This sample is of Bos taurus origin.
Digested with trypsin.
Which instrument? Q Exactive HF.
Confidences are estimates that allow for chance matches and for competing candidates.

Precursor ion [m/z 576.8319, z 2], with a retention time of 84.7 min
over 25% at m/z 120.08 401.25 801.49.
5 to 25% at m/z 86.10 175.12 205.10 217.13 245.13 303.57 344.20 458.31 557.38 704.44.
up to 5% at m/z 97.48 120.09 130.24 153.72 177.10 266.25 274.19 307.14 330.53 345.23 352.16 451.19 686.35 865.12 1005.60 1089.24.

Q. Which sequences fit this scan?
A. {"FGFPFVLAVR": "99%"}

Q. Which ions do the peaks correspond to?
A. 175.12 = y1; 274.19 = y2; 345.23 = y3; 458.31 = y4; 557.38 = y5; 704.44 = y6; 801.49 = y7; 401.25 = y7²⁺; 205.10 = b2; 352.16 = b3; 177.10 = a2; 217.13 = int(FP-CO); 245.13 = int(FP); 344.20 = int(PFV); 86.10 = Imm-L/I; 120.08 = Imm-F

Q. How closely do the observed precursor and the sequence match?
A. The calculated m/z equals 576.8319; accordingly, the error equals +0.1 ppm.

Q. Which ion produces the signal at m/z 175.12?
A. m/z: 175.12 | Ion: y1 | Description: the last residue (R), charge 1+